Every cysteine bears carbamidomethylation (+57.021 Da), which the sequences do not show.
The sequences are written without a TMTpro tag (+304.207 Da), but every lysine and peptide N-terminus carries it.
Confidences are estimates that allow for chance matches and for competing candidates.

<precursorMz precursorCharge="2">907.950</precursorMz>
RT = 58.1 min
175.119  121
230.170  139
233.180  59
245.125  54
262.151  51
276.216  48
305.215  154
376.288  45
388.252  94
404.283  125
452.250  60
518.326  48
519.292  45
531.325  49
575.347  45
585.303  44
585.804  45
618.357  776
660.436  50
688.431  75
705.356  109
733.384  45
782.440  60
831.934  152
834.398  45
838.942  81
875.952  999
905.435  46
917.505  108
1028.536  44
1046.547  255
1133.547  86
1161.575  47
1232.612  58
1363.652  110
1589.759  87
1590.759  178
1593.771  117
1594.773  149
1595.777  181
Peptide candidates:
  M[Oxidation]MADEALDSGLVSR [0.99]
From protein: Delta(3,5)-Delta(2,4)-dienoyl-CoA isomerase, mitochondrial (Ech1, Q62651); Species: Rattus norvegicus; Neutral mass: 1813.885 Da; Order taken from the database: A6-L7, G10-V12
Peak annotations: 175.119: y1, 245.125: y2-NH3, 262.151: y2, 305.215: intact tag, 452.250: b1, 519.292: b2-CH4SO, 531.325: y5, 618.357: y6, 705.356: b4-CH4SO, 733.384: y7, 834.398: b5-CH4SO, 875.952: precursor-CH4SO++, 905.435: b6-CH4SO, 917.505: y9, 1028.536: y10-H2O, 1046.547: y10, 1133.547: b8-CH4SO, 1161.575: y11, 1232.612: y12, 1363.652: y13

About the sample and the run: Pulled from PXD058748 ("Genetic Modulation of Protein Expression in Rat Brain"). The biological source of the sample is Rattus norvegicus. Proteolysis was carried out with trypsin. The spectra come from Orbitrap Fusion, and fragmentation was by HCD.